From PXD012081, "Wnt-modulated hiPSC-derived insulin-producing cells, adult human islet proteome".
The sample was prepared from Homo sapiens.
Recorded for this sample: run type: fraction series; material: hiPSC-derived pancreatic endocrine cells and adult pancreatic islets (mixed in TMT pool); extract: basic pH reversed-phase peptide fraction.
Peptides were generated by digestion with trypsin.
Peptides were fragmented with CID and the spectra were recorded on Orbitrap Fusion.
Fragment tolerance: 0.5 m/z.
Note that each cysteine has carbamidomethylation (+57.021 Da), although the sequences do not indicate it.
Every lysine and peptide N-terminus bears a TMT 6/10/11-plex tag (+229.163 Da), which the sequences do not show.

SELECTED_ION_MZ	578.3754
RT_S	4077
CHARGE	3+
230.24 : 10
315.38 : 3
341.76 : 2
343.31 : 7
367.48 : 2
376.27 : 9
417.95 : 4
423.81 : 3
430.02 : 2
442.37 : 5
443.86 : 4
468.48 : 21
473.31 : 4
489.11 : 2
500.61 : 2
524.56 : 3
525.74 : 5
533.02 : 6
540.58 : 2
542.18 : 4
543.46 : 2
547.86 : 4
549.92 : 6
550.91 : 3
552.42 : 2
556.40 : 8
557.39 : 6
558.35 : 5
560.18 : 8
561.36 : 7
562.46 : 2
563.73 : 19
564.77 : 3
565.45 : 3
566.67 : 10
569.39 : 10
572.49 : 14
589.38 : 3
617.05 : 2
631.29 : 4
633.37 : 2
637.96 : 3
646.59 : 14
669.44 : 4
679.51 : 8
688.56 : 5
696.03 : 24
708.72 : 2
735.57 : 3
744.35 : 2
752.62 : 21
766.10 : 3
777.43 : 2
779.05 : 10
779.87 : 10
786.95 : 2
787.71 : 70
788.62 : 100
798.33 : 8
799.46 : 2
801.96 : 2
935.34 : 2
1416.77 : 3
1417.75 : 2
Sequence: LVNLETTKK (near certain)
Formula: C70[13C]12H144N15[15N]3O21 | Bond coverage: 8 of 8 | From protein: Protein disulfide-isomerase A2 (PDIA2, Q13087) | Measured neutral mass: 1732.104 Da | Order taken from the database: none
Fragment ions:
376.27 y_1+
367.48 y_2++
417.95 y_3++
468.48 y_4++
533.02 y_5++
589.38 y_6++
646.59 y_7++
696.03 y_8++
343.31 b_1+
442.37 b_2+
556.40 b_3+
669.44 b_4+
679.51 b_8++
315.38 a_1+
572.49 p-H2O+++